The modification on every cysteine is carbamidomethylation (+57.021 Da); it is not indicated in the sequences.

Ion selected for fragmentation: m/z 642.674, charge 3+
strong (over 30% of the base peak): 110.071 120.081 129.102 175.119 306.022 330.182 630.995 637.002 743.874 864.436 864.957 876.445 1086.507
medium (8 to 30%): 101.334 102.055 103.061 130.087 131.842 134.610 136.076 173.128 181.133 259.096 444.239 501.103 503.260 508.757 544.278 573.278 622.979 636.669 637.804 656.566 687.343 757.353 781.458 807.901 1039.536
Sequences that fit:
* (ac)-RIQLVEEELDRAQER	75%
* anything else	25%
Measured neutral mass: 1925.000 Da
Ion assignments:
175.119: y1
503.260: y4
330.182: y5^2
444.239: y7^2
508.757: y8^2
573.278: y9^2
637.804: y10^2
687.343: y11^2
743.874: y12^2
807.901: y13^2
864.436: y14^2
781.458: b6
1039.536: b8
876.445: b14^2
757.353: y6-NH3
636.669: prec-H2O^3
637.002: prec-NH3^3
102.055: Imm-E

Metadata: The sample was taken from Homo sapiens. The sample: run type: fraction series; material: kidney cortex biopsy, pooled; fraction: gel slice 16. Protease used: trypsin. Spectrometer: Q Exactive HF.